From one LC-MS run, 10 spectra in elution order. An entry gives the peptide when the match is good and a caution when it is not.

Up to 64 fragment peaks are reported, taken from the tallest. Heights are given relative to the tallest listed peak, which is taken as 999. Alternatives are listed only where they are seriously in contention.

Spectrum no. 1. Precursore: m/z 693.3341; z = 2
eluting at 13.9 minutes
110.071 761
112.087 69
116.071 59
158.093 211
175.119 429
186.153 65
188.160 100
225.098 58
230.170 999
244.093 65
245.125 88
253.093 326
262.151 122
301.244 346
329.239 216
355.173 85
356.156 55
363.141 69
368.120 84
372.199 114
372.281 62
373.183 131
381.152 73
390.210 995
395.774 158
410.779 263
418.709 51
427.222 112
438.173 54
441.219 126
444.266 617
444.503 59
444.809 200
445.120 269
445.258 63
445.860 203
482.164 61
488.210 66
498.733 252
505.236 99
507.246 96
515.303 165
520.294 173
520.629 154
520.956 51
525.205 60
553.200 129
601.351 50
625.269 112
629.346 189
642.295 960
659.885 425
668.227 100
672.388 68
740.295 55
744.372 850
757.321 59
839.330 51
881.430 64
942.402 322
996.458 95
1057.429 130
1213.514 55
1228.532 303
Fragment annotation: imm. H 110.071, imm. R-17 112.087, y1-17 158.093, y1 175.119, int DH-28 225.098, intact tag 230.170, int DQ 244.093, y2-17 245.125, int DH 253.093, y2 262.151, a1 301.244, b1 329.239, int DHD 368.120, y3-18 372.199, y3-17 373.183, int HDQ 381.152, y3 390.210, int ANDH 438.173, b6^2 441.219, b2 444.266, int NDHD 482.164, y4-17 488.210, b7^2 498.733, y4 505.236, b3 515.303, a4 601.351, y5-17 625.269, b4 629.346, y5 642.295, y6-17 740.295, b5 744.372, y6 757.321, b6 881.430, y8 942.402, b7 996.458, y9 1057.429
Top hit: [TMT6plex]-VDANDHDQSR (very strong)
Mods: a TMT 6/10/11-plex tag on the N-terminus
Monoisotopic mass: 1384.6534 Da
Precursor mass error: +0.2 ppm
Species: Homo sapiens
Cleavage: one end was not made by the enzyme

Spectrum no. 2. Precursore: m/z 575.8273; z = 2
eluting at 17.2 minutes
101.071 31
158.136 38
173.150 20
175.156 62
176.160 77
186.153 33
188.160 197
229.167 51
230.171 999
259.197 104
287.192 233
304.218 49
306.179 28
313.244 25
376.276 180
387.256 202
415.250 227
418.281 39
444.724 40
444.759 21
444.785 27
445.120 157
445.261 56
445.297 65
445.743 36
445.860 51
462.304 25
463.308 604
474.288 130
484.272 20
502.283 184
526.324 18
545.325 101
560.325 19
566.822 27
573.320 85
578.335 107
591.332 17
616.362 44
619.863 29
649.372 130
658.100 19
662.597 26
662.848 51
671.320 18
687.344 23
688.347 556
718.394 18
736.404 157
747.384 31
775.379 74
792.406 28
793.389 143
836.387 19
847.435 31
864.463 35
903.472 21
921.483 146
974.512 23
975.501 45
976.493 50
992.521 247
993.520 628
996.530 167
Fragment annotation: imm. Q 101.071, intact tag 230.171, a1 259.197, b1 287.192, y1 376.276, a2 387.256, b2 415.250, y2-18 445.297, y2 463.308, a3 474.288, b3-18 484.272, b3 502.283, a4 545.325, y3-18 560.325, precursor-18^2 566.822, b4 573.320, y3 578.335, y4 649.372, b5-17 671.320, b5 688.347, y5-18 718.394, y5 736.404, a6 747.384, b6 775.379, y6-17 847.435, y6 864.463
Top hit: [TMT6plex]-GQSADSK[TMT6plex] (very strong)
Mods: a TMT 6/10/11-plex tag on the N-terminus and a TMT 6/10/11-plex tag on K7
Monoisotopic mass: 1149.6395 Da
Precursor mass error: +0.4 ppm
Species: Homo sapiens
Cleavage: one end was not made by the enzyme

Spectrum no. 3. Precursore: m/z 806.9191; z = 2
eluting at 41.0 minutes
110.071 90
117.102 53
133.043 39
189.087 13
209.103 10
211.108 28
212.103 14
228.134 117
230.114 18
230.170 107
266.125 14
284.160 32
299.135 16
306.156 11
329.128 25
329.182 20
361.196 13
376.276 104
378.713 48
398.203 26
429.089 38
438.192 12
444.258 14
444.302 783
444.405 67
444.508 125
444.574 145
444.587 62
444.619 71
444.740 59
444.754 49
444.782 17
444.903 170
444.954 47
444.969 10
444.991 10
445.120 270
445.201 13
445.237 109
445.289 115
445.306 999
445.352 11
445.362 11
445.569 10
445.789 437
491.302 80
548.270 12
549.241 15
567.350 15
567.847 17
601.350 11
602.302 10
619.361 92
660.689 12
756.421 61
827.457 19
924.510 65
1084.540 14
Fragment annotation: imm. H 110.071, imm. C(cam) 133.043, b2-17 211.108, b2 228.134, intact tag 230.170, b3 329.182, y1 376.276, b4-18 398.203, y2 491.302, y3-18 601.350, y3 619.361, y4 756.421, y5 827.457, y6 924.510, y7 1084.540
Top hit: VQTSLC[Carbamidomethyl]PAHQDK[TMT6plex] (strong)
Mods: carbamidomethylation on C6 and a TMT 6/10/11-plex tag on K12
Monoisotopic mass: 1611.8242 Da
Precursor mass error: -0.3 ppm
Species: Homo sapiens

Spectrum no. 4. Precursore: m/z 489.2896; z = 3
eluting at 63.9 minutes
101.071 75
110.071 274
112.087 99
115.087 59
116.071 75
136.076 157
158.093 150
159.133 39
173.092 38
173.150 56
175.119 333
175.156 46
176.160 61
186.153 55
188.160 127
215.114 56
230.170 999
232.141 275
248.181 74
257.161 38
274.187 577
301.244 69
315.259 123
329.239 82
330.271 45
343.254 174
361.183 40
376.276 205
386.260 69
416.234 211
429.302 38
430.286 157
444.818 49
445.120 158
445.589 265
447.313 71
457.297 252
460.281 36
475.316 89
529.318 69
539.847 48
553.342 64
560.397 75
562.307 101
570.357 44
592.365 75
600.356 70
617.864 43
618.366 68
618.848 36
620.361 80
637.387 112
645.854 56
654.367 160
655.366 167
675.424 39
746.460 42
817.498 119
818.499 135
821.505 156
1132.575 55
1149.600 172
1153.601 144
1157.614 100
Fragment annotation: imm. Q 101.071, imm. R-17 112.087, imm. Y 136.076, y1-17 158.093, y1 175.119, y2-17 215.114, intact tag 230.170, y2 232.141, a1 315.259, b1 343.254, y3 361.183, a2 429.302, b2 457.297, b5^2 553.342, y7^2 562.307, a3 592.365, b6^2 617.864, b3 620.361
Top hit: [TMT6plex]-LNYK[TMT6plex]QEGR (very strong)
Mods: a TMT 6/10/11-plex tag on the N-terminus and a TMT 6/10/11-plex tag on K4
Monoisotopic mass: 1464.8455 Da
Precursor mass error: +1.0 ppm
Species: Homo sapiens
Cleavage: one end was not made by the enzyme

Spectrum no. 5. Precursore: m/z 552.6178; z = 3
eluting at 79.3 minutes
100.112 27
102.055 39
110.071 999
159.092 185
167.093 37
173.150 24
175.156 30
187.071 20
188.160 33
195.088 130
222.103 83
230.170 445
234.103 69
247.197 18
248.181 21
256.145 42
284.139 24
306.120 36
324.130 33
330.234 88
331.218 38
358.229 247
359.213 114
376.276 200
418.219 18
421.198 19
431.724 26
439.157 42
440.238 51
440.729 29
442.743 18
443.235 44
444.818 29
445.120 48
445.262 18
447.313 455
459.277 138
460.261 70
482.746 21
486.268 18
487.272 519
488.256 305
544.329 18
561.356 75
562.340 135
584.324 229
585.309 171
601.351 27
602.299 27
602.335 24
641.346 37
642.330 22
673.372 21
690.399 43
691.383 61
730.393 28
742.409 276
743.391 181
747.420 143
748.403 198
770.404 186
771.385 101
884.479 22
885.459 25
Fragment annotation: imm. E 102.055, intact tag 230.170, a1 330.234, b1 358.229, y1 376.276, b5^2 418.219, b2 445.262, y2 447.313, y4-18 673.372, y4 691.383, b4-18 730.393, b4 748.403
Top hit: [TMT6plex]-QSM[Oxidation]RSEDEAK[TMT6plex] isolated at M+1 (moderate); [TMT6plex]-QSM[Oxidation]RSEEDAK[TMT6plex] isolated at M+1 (very weak)
Two adjacent residues could be the other way round.

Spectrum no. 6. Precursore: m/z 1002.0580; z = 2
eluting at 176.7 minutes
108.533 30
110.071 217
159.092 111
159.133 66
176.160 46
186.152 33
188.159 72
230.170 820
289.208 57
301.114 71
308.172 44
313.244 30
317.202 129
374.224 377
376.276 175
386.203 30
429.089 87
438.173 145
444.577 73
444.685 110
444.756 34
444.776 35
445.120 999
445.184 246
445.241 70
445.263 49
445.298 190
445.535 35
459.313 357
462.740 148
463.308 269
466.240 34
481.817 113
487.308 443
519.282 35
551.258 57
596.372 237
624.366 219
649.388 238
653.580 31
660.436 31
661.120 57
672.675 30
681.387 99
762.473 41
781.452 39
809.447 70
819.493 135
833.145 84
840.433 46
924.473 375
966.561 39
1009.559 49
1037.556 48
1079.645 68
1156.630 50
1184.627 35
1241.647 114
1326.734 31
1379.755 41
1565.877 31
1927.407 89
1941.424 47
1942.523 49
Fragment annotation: imm. H 110.071, imm. W 159.092, intact tag 230.170, a1 289.208, int GQD 301.114, int GLH 308.172, b1 317.202, b2 374.224, y1 376.276, int HGQD 438.173, y2-18 445.298, a3 459.313, b7^2 462.740, y2 463.308, b3 487.308, b8^2 519.282, a4 596.372, b4 624.366, y3 649.388, b5 681.387, y4 762.473, a6 781.452, b6 809.447, y5 819.493, b7 924.473, y6 966.561, a8 1009.559, b8 1037.556, y7 1079.645, a9 1156.630, b9 1184.627, b10 1241.647, y10 1379.755
Top hit: [TMT6plex]-SGLHGQDLFGIWSK[TMT6plex] (very strong)
Mods: a TMT 6/10/11-plex tag on the N-terminus and a TMT 6/10/11-plex tag on K14
Monoisotopic mass: 2002.1042 Da
Precursor mass error: -1.4 ppm
Species: Homo sapiens
Cleavage: one end was not made by the enzyme

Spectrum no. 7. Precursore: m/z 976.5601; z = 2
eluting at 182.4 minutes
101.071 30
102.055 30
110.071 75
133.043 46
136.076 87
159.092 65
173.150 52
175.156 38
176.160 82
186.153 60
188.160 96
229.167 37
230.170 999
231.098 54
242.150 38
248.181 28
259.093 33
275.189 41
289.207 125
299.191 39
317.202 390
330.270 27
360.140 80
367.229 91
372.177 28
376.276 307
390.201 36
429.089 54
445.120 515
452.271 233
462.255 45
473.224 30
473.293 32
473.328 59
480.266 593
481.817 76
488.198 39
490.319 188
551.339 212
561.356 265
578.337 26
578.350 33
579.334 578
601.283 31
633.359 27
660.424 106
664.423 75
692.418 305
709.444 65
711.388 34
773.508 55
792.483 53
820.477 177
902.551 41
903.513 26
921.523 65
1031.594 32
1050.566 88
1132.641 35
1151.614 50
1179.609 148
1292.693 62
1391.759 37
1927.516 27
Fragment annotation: imm. Q 101.071, imm. E 102.055, imm. Y 136.076, intact tag 230.170, int TE 231.098, int LQ 242.150, int EE 259.093, a1 289.207, b1 317.202, int TEE 360.140, int EEL 372.177, y1 376.276, a2 452.271, b2-18 462.255, int TEEL 473.224, y2-17 473.293, b2 480.266, int QTEE 488.198, y2 490.319, a3 551.339, y3 561.356, b3 579.334, y4 660.424, a4 664.423, b4 692.418, y5 773.508, a5 792.483, b5 820.477, y6 902.551, b6-18 903.513, b6 921.523, y7 1031.594, b7 1050.566, y8 1132.641, a8 1151.614, b8 1179.609, b9 1292.693, b10 1391.759
Top hit: [TMT6plex]-SYVLQTEELVANK[TMT6plex] (very strong)
Mods: a TMT 6/10/11-plex tag on the N-terminus and a TMT 6/10/11-plex tag on K13
Monoisotopic mass: 1951.1032 Da
Precursor mass error: +1.3 ppm
Species: Homo sapiens
Cleavage: one end was not made by the enzyme

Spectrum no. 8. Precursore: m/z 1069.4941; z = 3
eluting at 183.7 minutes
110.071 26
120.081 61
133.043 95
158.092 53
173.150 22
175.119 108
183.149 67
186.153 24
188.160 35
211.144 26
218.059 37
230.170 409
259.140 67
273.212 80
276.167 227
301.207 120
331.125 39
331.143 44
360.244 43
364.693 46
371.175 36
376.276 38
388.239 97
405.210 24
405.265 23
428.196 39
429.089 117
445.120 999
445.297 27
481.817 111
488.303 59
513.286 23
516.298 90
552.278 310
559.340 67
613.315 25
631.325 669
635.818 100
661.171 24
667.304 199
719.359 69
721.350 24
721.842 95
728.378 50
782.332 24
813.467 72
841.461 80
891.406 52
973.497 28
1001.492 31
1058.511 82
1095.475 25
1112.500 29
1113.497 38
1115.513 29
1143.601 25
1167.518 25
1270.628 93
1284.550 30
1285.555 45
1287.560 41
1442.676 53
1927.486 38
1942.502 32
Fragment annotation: imm. F 120.081, imm. C(cam) 133.043, y1-17 158.092, y1 175.119, int PL-28 183.149, int PL 211.144, int C[Carbamidomethyl]G 218.059, intact tag 230.170, y2-17 259.140, a1 273.212, y2 276.167, b1 301.207, int SQD 331.125, int LC[Carbamidomethyl]G 331.143, a2 360.244, int PLC[Carbamidomethyl] 371.175, b2 388.239, y3 405.210, int PLC[Carbamidomethyl]G 428.196, a3 488.303, b3 516.298, y4 552.278, b4-18 613.315, b4 631.325, y8^2 635.818, y5 667.304, int N[Deamidated]MK[TMT6plex]D 719.359, y10^2 721.842, b5 728.378, y6 782.332, a6 813.467, b6 841.461, a7 973.497, b7 1001.492, b8 1058.511, y8 1270.628, y10 1442.676
Top hit: [TMT6plex]-ASQDPLC[Carbamidomethyl]GLC[Carbamidomethyl]GNFNGN[Deamidated]MK[TMT6plex]DDFETR isolated at M+1 (strong)
Mods: a TMT 6/10/11-plex tag on the N-terminus, carbamidomethylation on C7, carbamidomethylation on C10, deamidation on N16 and a TMT 6/10/11-plex tag on K18
Monoisotopic mass: 3204.4680 Da
Species: Homo sapiens

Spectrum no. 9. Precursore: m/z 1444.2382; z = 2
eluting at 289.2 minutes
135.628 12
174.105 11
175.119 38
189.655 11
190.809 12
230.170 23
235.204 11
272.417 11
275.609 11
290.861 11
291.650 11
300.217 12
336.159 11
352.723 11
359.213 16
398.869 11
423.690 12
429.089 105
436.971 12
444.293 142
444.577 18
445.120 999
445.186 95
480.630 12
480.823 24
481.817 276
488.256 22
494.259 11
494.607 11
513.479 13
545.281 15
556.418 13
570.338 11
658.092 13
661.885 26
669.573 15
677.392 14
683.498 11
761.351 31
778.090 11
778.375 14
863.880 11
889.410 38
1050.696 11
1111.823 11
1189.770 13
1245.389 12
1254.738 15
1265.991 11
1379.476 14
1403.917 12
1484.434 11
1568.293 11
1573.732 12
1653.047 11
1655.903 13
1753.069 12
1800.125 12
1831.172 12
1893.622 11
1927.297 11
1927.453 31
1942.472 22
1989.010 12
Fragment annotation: y1 175.119, intact tag 230.170, b1 359.213, y4 444.293, b2 488.256, b3 545.281, b5 761.351, b6 889.410, y11 1254.738
Top hit: [TMT6plex]-EEGSEQAPLMSEDELINIIDGVLR isolated at M+1 (strong)
Mods: a TMT 6/10/11-plex tag on the N-terminus
Monoisotopic mass: 2885.4531 Da
Species: Homo sapiens

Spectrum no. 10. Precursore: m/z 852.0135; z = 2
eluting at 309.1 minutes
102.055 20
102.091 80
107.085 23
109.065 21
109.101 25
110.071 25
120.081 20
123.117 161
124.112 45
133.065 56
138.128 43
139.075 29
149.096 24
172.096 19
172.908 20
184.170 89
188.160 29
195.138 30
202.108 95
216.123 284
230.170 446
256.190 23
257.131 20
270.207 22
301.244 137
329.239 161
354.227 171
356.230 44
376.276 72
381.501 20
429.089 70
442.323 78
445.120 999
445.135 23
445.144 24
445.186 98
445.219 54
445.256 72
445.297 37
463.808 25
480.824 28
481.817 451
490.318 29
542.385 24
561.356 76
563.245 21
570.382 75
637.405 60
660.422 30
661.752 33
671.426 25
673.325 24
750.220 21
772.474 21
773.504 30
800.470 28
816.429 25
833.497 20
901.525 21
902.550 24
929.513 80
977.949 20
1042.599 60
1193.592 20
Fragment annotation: imm. E 102.055, intact tag 230.170, y1 376.276, b2 445.256, y3 660.422, b4 671.426, a5 772.474, y4 773.504, b5 800.470, y5 902.550, b6 929.513, b7 1042.599
Top hit: [TMT6plex]-QSLIEELQRK[TMT6plex] isolated at M+1 (weak)

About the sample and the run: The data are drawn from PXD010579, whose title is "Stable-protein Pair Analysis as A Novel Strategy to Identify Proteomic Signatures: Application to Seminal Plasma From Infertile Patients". The sample was prepared from Homo sapiens. Enzyme: trypsin. For these measurements the instrument was LTQ Orbitrap Velos and fragmentation was done by HCD.